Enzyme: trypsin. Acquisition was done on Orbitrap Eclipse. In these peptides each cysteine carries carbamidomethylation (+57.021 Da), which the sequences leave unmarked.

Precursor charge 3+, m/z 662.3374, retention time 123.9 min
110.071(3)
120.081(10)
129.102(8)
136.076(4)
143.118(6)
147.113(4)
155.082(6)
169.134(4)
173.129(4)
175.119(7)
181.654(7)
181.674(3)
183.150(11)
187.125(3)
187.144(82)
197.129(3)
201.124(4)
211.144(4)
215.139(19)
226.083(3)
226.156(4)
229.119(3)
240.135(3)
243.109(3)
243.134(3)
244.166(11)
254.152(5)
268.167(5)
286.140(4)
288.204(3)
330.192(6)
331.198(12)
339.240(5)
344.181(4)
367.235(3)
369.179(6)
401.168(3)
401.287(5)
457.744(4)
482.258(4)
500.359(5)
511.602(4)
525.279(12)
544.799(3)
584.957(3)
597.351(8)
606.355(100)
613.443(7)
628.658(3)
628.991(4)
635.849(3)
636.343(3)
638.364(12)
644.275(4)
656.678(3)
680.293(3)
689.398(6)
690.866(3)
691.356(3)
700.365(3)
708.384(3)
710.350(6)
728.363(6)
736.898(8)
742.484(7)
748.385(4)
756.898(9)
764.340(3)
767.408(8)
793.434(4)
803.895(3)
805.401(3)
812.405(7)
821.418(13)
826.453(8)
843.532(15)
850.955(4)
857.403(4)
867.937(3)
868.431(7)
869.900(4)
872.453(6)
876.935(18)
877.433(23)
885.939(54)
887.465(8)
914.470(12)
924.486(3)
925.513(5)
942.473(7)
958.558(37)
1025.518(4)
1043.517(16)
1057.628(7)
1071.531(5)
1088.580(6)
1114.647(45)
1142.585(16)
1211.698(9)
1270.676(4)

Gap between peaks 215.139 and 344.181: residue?
The spacing comes out at 129.042. That corresponds to glutamate (E), residue mass 129.043.

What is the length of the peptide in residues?
The peptide has 17 residues.

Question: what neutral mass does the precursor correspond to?
It is 1983.990 Da, since (m/z − 1.00728) × 3 gives that value.

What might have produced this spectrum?
TLEENQKVEFEIGHSPK (prob. 0.99)

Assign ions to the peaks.
110.071 [imm H], 120.081 [imm F], 129.102 [y1-18], 147.113 [y1], 187.144 [a2], 197.129 [b2-18], 201.124 [internal VE-28], 215.139 [b2], 226.156 [y2-18], 229.119 [internal VE], 243.109 [internal NQ], 243.134 [internal LE], 244.166 [y2], 331.198 [y3], 344.181 [b3], 457.744 [y8^2], 525.279 [y5], 628.658 [y16^3], 628.991 [y16^3 13C], 635.849 [y11^2], 638.364 [y6], 690.866 [y12-18^2], 691.356 [y12-17^2], 748.385 [y13-17^2], 756.898 [y13^2], 767.408 [y7], 812.405 [y14-18^2], 821.418 [y14^2], 876.935 [y15-18^2], 877.433 [y15-17^2], 885.939 [y15^2], 914.470 [y8], 924.486 [b8-18], 1025.518 [y9-18], 1043.517 [y9], 1071.531 [b9], 1142.585 [y10], 1270.676 [y11]
Probable second peptide in the scan: LPGVDTELVILR, 2+, precursor 662.90. Ions: 175.119 [y1], 211.144 [b2], 268.167 [b3], 288.204 [y2], 367.235 [b4], 401.287 [y3], 482.258 [b5], 500.359 [y4], 613.443 [y5], 742.484 [y6], 843.532 [y7], 958.558 [y8], 1057.628 [y9], 1114.647 [y10], 1211.698 [y11]